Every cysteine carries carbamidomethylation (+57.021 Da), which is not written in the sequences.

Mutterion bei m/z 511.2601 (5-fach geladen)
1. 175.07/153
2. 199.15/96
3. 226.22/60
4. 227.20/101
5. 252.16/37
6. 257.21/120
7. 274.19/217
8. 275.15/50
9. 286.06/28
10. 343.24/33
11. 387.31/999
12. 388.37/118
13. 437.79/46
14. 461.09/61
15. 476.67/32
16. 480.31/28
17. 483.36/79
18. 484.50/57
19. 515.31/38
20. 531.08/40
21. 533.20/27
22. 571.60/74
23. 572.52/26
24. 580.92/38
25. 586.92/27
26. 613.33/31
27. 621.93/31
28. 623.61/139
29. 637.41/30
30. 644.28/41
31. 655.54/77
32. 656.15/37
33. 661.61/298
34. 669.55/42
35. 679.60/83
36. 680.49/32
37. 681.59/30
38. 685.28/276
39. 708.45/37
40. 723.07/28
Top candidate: KNCELFEKHGEYGFQNALIVR - very likely, 90%
Theoretical neutral mass: 2551.2642 Da | Precursor mass error: -0.0 ppm
Ions assigned: 175.07 y1+; 257.21 y2-NH3+; 274.19 y2+; 343.24 y6++; 387.31 y3+; 388.37 y3+ 13C; 483.36 y4-NH3+; 623.61 b15+++; 661.61 b16+++; 685.28 b17+++ or y6+

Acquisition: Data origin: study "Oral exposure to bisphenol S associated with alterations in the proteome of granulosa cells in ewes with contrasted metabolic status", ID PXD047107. Sample from Ovis aries. Sample conditions: strain: Ile-de-France; material: granulosa cells from preovulatory follicles; fraction: gel band 2. Digestion enzyme: trypsin. The experiment used LTQ Orbitrap Velos as its mass spectrometer. Fragment masses are of low resolution, good to about 0.5 m/z.